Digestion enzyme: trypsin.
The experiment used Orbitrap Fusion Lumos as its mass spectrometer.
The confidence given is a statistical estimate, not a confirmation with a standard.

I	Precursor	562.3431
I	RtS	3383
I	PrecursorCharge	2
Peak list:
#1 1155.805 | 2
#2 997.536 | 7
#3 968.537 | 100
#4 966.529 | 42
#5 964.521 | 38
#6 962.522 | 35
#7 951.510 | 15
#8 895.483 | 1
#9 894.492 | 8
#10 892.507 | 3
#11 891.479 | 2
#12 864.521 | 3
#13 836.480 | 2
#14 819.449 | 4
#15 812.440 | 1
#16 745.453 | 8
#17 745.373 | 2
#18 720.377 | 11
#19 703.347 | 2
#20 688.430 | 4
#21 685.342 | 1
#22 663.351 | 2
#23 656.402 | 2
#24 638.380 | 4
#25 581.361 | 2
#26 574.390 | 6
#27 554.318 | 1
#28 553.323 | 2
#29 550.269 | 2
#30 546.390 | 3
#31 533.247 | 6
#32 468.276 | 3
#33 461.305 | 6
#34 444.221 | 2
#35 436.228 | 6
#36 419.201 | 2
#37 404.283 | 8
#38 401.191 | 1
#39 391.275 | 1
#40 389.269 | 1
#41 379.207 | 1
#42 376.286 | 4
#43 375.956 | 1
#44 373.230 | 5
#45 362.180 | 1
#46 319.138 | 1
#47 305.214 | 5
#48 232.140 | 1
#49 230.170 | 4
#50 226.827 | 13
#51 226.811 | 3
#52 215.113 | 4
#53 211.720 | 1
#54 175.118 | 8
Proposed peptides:
#1 [TMTpro]-YLGPTIR - high, 85%
Error: -0.5 ppm | Share of listed intensity explained: 6% | Neutral mass: 1122.672 Da
Fragment assignments:
y1+	175.118
intact tag	305.214
b1+	468.276
b2+	581.361
b3+	638.380
y6+	656.402
b5+	836.480
Apparently also in the isolation window: [TMTpro]-VGINGFGR [z=2] - y2+ 232.140, y3+ 379.207, y4+ 436.228, b2+ 461.305, y5+ 550.269, b3+ 574.390, y6+ 663.351, b4+ 688.430, y7+ 720.377, b5+ 745.453